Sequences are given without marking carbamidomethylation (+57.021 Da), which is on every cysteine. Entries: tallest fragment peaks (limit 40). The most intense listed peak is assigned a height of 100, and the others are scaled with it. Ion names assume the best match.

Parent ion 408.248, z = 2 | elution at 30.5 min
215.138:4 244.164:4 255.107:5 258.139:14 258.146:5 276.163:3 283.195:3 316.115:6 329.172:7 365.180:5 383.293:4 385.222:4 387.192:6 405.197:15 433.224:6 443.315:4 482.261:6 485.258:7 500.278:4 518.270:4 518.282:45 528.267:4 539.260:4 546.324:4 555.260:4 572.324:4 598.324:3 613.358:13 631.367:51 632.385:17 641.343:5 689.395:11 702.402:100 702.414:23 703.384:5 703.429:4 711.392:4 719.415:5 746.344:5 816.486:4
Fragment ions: y2-H2O (258.146), y3-H2O (387.192), y3 (405.197), internal ILEE (485.258), y4-H2O (500.278), y4 (518.282), y5-H2O (613.358), y5 (631.367), y6 (702.402)
Peptide: IAILEEK [98%]
Mods: none | Chemical formula: C37H66N8O12 | Intensity explained: 57% | Neutral mass: 814.481 Da | Order not fixed by the main ion series: E5-K7

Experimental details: Organism: Chryseobacterium nematophagum. Conditions of this sample: material: culture supernatant (secreted proteins); time: overnight culture; extract: TCA precipitation. The proteins were cleaved with trypsin. Instrument used: timsTOF HT.